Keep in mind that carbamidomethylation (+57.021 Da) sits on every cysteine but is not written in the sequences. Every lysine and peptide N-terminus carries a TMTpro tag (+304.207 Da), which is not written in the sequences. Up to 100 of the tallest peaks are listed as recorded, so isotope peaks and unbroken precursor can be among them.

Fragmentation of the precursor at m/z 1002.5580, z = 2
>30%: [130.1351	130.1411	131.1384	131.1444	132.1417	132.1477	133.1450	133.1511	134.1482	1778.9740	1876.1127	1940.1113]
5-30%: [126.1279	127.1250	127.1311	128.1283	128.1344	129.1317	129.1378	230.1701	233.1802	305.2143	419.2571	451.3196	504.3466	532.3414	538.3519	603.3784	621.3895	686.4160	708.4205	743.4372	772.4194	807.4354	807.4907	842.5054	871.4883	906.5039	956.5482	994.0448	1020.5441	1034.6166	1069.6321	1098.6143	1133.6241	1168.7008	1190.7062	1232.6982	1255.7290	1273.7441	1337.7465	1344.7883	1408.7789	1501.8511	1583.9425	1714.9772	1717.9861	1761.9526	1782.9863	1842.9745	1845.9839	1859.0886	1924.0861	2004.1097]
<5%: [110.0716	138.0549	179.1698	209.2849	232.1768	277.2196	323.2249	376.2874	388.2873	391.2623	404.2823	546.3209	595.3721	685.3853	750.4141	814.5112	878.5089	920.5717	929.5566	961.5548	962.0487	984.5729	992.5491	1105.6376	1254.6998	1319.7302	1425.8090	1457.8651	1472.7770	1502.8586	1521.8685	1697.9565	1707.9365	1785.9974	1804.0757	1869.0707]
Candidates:
* NIAM[Oxidation]GVNLVSM[Oxidation]SK, probability 99%
Mods: oxidation on M4 and oxidation on M11; Elemental formula: C73[13C]14H152N18[15N]4O26S2; Calculated mass: 2003.1041 Da; Protein: DNA sliding clamp PCNA (PCNA, A0A9F2N8K1); Position in protein: 65-77; Taxon: Python bivittatus; Measured neutral mass: 2003.101 Da
Peak labels:
| m/z | ion |
|---|---|
| 126.13 | tag reporter |
| 127.13 | tag reporter |
| 127.13 | tag reporter |
| 128.13 | tag reporter |
| 128.13 | tag reporter |
| 129.13 | tag reporter |
| 129.14 | tag reporter |
| 130.14 | tag reporter |
| 130.14 | tag reporter |
| 131.14 | tag reporter |
| 131.14 | tag reporter |
| 132.14 | tag reporter |
| 132.15 | tag reporter |
| 133.15 | tag reporter |
| 133.15 | tag reporter |
| 134.15 | tag reporter |
| 305.21 | whole tag |
| 391.26 | a1 |
| 419.26 | b1 |
| 451.32 | y1 |
| 504.35 | a2 |
| 532.34 | b2 |
| 538.35 | y2 |
| 603.38 | b3 |
| 621.39 | y3-CH4SO |
| 685.39 | y3 |
| 686.42 | b4-CH4SO |
| 708.42 | y4-CH4SO |
| 743.44 | b5-CH4SO |
| 750.41 | b4 |
| 772.42 | y4 |
| 807.44 | b5 |
| 807.49 | y5-CH4SO |
| 842.51 | b6-CH4SO |
| 871.49 | y5 |
| 878.51 | a6 |
| 906.50 | b6 |
| 920.57 | y6-CH4SO |
| 956.55 | b7-CH4SO |
| 984.57 | y6 |
| 992.55 | a7 |
| 994.04 | parent-NH3 2+ |
| 1020.54 | b7 |
| 1034.62 | y7-CH4SO |
| 1069.63 | b8-CH4SO |
| 1098.61 | y7 |
| 1105.64 | a8 |
| 1133.62 | b8 |
| 1168.70 | b9-CH4SO |
| 1190.71 | y9-CH4SO |
| 1232.70 | b9 |
| 1254.70 | y9 |
| 1255.73 | b10-CH4SO |
| 1319.73 | b10 |
| 1337.75 | y10-CH4SO |
| 1408.78 | y11-CH4SO |
| 1472.78 | y11 |
| 1521.87 | y12-CH4SO |
| 2004.11 | parent |

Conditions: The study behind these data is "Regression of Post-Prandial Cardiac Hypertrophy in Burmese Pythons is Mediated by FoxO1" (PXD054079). Sample source (organism): Python bivittatus. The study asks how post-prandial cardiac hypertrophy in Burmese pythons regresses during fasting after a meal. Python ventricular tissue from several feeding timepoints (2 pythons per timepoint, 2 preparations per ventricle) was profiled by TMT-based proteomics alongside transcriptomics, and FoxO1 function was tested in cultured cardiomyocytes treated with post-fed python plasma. Recorded for this sample: material: heart ventricle tissue; mixed: pooled feeding timepoints (TMT multiplex). Proteolysis: trypsin. These spectra were measured on Q Exactive HF-X. Charge deconvolution was applied to those fragments whose charge was readable.